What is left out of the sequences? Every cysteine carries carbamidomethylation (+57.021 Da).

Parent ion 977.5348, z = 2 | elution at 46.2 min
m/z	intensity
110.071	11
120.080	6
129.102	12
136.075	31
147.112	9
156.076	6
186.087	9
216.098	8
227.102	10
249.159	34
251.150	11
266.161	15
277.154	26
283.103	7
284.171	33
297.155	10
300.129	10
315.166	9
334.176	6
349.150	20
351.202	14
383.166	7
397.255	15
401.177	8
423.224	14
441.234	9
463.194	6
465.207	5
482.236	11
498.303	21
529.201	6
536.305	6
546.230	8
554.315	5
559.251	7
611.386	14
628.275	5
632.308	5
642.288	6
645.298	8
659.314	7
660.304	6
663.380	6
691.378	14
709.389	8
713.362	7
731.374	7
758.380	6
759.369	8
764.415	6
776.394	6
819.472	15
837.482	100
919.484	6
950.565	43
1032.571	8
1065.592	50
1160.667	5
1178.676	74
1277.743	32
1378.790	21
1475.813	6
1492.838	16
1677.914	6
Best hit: IYGQNTVIDIPELTLHK
Estimated probability: 0.99
Modifications: none
Molecular formula: C89H144N22O27
Calculated mass: 1953.0571 Da
Explained intensity: 83%
Backbone bonds with an ion: 14 of 16
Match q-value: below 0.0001
Order not fixed by the main ion series: I1-Y2, P11-E12
Fragment matches:
147.11 y1
284.17 y2
397.26 y3
498.30 y4
611.39 y5
837.48 y7
950.57 y8
1065.59 y9
1178.68 y10
1277.74 y11
1378.79 y12
1492.84 y13
1677.91 y15
277.15 b2
334.18 b3
776.39 b7
129.10 y1-H2O
266.16 y2-H2O
819.47 y7-H2O
1160.67 y10-H2O
1475.81 y13-NH3
559.25 b5-NH3
659.31 b6-H2O
660.30 b6-NH3
758.38 b7-H2O
759.37 b7-NH3
249.16 a2
186.09 GQ internal
216.10 NT internal
227.10 PE internal
251.15 LH internal
297.16 NTV-H2O internal
300.13 GQN internal
315.17 NTV internal
349.15 YGQ internal
401.18 GQNT internal
441.23 PELT internal
463.19 YGQN internal
554.32 PELTL internal
691.38 PELTLH internal
110.07 imm. H
136.08 imm. Y

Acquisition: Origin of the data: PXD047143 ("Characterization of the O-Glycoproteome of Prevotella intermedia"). The sample is from Prevotella intermedia ATCC 25611 = DSM 20706. The digesting enzyme was trypsin. Acquisition instrument: Orbitrap Fusion Lumos.